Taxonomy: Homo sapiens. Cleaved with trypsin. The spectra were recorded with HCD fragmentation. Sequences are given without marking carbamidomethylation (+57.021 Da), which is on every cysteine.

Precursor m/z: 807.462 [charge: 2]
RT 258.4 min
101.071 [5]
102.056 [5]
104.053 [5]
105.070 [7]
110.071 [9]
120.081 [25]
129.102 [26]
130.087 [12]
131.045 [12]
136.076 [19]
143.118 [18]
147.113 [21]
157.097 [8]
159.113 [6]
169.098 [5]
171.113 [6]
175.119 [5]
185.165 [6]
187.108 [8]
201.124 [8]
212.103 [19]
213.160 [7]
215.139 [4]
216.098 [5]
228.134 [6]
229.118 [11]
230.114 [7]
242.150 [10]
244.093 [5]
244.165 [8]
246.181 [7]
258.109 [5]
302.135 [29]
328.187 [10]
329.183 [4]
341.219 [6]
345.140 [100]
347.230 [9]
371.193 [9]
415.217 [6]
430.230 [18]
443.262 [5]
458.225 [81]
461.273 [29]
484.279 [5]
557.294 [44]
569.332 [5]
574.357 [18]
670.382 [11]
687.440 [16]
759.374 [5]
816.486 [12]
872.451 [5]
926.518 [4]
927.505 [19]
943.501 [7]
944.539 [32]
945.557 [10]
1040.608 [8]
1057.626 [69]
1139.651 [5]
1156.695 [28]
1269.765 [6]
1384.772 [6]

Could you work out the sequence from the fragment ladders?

Precursor neutral mass is 1612.909 Da (m/z 807.462, charge state 2+).

y-ion ladder, read starting at the C-terminus, from H2O plus a proton (19.018):
y1 147.113: +128.095 = K
y2 246.181: +99.068 = V
y3 347.230: +101.049 = T
y4 461.273: +114.043 = N
y5 574.357: +113.084 = L/I
y6 687.440: +113.083 = L/I
y7 816.486: +129.046 = E
y8 944.539: +128.053 = Q
y9 1057.626: +113.087 = L/I
y10 1156.695: +99.069 = V
MH+ - last y ion: 457.22 = an unassigned stretch

Reading from the N-terminal end, the b series starts at a proton (1.007):
b1 131.045: +130.038 = S with the terminal +43.01
b2 230.114: +99.069 = V
b3 345.140: +115.026 = D
b4 458.225: +113.085 = L/I
b5 557.294: +99.069 = V
b6 670.382: +113.088 = L/I

The sequence assigned to this spectrum is (carb)-SVDLVIQELINTVK, and its computed mass is 1612.904 Da. Note that the steps do not separate L from I.

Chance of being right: 0.99
Ion assignments:
101.071 → imm. Q
102.056 → imm. E
129.102 → y1-H2O+
130.087 → y1-NH3+
131.045 → b1+
147.113 → y1+
185.165 → internal LV-CO
201.124 → internal TV
212.103 → b2-H2O+
213.160 → internal LV
216.098 → internal NT
228.134 → internal IN
229.118 → internal DL
230.114 → b2+
242.150 → internal IQ
246.181 → y2+
258.109 → internal QE
328.187 → internal VDL
329.183 → internal INT
341.219 → internal VIQ
345.140 → b3+
347.230 → y3+
371.193 → internal IQE
430.230 → a4+
443.262 → y4-H2O+
458.225 → b4+
461.273 → y4+
484.279 → internal IQEL
557.294 → b5+
574.357 → y5+
670.382 → b6+
687.440 → y6+
816.486 → y7+
944.539 → y8+
1040.608 → y9-NH3+
1057.626 → y9+
1156.695 → y10+